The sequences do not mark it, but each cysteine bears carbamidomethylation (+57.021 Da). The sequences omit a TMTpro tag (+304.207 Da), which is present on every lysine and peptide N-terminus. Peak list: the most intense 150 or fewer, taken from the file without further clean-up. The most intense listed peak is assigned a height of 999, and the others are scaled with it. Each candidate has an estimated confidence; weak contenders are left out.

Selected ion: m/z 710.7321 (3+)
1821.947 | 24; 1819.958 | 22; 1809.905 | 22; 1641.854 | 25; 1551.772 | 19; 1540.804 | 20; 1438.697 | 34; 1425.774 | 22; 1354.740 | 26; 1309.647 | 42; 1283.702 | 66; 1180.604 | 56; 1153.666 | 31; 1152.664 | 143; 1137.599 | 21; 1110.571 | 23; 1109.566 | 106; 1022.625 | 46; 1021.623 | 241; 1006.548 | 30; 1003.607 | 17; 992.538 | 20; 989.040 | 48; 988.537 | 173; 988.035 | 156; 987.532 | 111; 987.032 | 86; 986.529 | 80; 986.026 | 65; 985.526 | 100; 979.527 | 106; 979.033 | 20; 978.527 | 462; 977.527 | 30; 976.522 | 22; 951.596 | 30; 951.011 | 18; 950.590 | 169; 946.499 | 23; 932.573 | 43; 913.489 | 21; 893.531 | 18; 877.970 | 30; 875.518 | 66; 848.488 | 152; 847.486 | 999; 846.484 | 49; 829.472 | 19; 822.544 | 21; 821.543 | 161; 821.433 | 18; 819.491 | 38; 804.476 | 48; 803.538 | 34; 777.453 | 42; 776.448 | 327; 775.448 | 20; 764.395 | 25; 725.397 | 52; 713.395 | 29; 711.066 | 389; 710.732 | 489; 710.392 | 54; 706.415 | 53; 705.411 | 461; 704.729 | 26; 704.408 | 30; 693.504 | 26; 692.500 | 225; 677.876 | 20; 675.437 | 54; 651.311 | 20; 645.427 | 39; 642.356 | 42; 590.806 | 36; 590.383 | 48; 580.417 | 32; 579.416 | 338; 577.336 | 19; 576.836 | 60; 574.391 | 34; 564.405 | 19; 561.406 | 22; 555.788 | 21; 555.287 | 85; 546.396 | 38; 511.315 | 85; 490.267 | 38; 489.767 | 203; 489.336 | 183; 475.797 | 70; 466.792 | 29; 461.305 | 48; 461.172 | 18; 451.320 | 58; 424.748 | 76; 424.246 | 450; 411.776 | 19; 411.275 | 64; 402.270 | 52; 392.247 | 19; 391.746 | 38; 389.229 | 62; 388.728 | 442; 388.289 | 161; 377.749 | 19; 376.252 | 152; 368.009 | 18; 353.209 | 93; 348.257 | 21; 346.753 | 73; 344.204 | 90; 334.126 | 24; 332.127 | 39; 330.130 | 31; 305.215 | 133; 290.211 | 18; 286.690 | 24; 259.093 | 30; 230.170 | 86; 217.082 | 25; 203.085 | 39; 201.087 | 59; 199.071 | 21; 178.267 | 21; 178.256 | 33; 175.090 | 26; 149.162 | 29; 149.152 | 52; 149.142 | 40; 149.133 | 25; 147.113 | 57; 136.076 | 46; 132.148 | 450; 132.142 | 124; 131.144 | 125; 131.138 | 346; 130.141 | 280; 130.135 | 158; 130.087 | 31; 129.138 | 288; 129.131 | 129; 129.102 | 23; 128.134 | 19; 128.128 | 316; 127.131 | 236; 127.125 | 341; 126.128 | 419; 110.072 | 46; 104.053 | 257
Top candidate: AIESM[Oxidation]EQQLSELK
How sure: good, 90%
Alternative assignments: nothing close
Mods: oxidation on M5; Mass error: +9.8 ppm; Species: Mus musculus; Residues whose order the peaks leave open: E3-S4, M5-Q7, Q8-E11
Annotation:
104.05 Imm-M
126.13 tag reporter
127.13 tag reporter
127.13 tag reporter
128.13 tag reporter
128.13 tag reporter
129.13 tag reporter
129.14 tag reporter
130.14 tag reporter
130.14 tag reporter
131.14 tag reporter
131.14 tag reporter
132.14 tag reporter
132.15 tag reporter
305.22 intact tag
348.26 a1
376.25 b1
451.32 y1
489.34 b2
511.32 y6^2+
546.40 y2-H2O
564.41 y2
590.38 a3
675.44 y3-H2O
704.73 precursor-H2O^3+
705.41 b4
706.42 b4 isotope
877.97 y12^2+
1003.61 y6-H2O
1021.62 y6
1022.63 y6 isotope

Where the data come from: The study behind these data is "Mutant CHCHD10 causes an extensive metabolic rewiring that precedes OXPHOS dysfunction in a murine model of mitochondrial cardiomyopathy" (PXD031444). The sample material stems from Mus musculus. Recorded for this sample: material: heart. Protein digestion was performed with trypsin. Setup: Orbitrap Fusion Lumos, HCD.